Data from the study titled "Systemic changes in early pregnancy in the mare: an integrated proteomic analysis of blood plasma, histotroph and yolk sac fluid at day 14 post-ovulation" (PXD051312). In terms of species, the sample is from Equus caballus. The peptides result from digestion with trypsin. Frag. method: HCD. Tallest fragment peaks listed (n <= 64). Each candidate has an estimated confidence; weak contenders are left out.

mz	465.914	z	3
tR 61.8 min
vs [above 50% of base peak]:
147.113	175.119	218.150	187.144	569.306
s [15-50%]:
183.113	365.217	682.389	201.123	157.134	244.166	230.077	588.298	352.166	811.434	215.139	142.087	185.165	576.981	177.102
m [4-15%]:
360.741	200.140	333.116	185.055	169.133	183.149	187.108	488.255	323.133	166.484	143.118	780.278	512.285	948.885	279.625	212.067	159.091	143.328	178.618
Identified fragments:
y1 147.11
y3++ 183.11
y2-H2O 200.14
a2 201.12
y2 218.15
internal DN 230.08
internal GFF 352.17
y3 365.22
y4 512.29
y5 569.31
y6 682.39
y7 811.43
Rank 1: LDNNKELGFFAK, very strong, 99%
Calculated monoisotopic mass: 1394.7194 Da; Matched intensity: 48%; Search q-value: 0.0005; Protein match: isocitrate dehydrogenase (NADP(+)) (IDH1, A0A9L0TM63); Location: 573-584; Species: Equus caballus; Neutral mass: 1394.720 Da; Order taken from the database: L1-K5